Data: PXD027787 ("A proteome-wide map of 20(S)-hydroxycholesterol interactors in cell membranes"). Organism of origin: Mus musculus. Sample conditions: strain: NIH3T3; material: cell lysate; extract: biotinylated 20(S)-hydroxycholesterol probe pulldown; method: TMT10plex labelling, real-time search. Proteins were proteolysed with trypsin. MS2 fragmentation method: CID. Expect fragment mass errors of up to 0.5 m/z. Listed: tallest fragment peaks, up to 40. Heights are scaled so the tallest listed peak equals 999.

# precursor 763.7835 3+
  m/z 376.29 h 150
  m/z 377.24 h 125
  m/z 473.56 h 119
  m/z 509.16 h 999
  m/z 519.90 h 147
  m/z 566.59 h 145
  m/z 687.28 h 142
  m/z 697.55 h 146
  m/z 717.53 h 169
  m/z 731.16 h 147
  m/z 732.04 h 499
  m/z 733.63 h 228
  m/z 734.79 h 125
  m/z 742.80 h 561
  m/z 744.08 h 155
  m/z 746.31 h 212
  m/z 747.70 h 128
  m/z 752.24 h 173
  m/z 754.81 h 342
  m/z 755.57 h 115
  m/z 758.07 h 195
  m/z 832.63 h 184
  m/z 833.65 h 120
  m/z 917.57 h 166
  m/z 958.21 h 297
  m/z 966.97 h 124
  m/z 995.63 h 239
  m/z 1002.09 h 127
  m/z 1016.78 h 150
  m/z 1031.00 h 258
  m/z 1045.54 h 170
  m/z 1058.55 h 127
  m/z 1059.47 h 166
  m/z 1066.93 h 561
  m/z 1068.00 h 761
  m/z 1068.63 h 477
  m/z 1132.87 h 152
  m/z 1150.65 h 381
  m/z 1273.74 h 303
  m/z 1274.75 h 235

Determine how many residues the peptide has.
The peptide is 16 residues long.

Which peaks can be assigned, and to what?
376.29 -> y1; 473.56 -> y4++; 509.16 -> y5++; 566.59 -> y6++; 687.28 -> y8++; 717.53 -> b6; 733.63 -> y2; 734.79 -> y2 iso1; 758.07 -> precursor-H2O+++; 832.63 -> y3; 833.65 -> y3 iso1; 917.57 -> b8; 1016.78 -> y5; 1045.54 -> b9; 1273.74 -> b11; 1274.75 -> b11 iso1

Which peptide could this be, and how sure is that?
1. (tmt)-ASSGGQAEQLDALVK(tmt)K(tmt) [0.99]

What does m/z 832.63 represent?
That's y3 at m/z 832.63, in other words the last 3 residues (VKK), charge 1+.

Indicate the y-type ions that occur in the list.
y1, y2, y3, y4, y5, y6 and y8.

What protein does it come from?
Glutaredoxin-related protein 5, mitochondrial (Glrx5, Q80Y14), residues 32 to 47.

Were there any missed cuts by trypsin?
The missed-cleavage count is 1, with no cut after K15.